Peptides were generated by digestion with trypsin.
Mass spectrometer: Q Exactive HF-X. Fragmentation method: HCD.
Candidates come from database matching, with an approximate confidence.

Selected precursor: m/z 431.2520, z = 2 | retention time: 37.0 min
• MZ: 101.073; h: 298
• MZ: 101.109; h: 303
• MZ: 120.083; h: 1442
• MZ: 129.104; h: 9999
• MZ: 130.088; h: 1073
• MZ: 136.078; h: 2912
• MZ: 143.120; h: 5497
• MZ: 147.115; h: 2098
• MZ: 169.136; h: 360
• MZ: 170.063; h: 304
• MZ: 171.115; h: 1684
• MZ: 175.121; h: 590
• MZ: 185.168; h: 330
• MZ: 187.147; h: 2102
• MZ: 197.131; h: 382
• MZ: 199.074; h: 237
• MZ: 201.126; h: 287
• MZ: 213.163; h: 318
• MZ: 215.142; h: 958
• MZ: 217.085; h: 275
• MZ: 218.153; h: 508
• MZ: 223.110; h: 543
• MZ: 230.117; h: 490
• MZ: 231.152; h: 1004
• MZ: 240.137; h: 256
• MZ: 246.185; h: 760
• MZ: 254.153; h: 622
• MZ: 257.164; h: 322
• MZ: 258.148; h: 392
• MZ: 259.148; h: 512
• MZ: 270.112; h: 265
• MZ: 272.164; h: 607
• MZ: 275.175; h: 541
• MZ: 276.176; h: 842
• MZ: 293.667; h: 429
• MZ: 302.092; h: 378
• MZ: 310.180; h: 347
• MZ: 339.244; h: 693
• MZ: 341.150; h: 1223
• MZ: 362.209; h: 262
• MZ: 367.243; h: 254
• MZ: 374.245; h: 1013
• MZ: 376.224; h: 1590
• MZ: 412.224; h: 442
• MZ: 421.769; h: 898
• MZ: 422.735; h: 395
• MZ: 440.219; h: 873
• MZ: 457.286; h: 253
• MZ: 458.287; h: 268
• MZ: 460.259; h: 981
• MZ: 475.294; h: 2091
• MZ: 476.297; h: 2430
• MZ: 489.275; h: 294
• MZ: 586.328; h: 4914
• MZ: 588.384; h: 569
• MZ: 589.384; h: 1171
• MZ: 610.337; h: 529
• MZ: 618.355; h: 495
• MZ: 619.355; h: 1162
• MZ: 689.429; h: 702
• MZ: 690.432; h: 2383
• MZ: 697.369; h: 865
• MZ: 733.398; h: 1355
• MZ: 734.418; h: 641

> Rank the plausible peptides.
KFPDGAVK, probability 99%

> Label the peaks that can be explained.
[(147.115, "y1 +K"), (246.185, "y2 +V"), (374.245, "y4 +GA"), (489.275, "y5 +D"), (586.328, "y6 +P"), (293.667, "y6²⁺"), (733.398, "y7 +F"), (276.176, "b2 +KF"), (129.104, "y1-H2O"), (130.088, "y1-NH3"), (259.148, "b2-NH3"), (101.109, "a1"), (422.735, "precursor-NH3²⁺"), (270.112, "int PDG"), (341.150, "int PDGA"), (440.219, "int PDGAV"), (120.083, "imm F")]

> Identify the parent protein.
Threonine--tRNA ligase (thrS, A0A2X0S0J4, Brochothrix thermosphacta), residues 4 to 11.

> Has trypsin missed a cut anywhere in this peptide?
1 left uncut: after K1.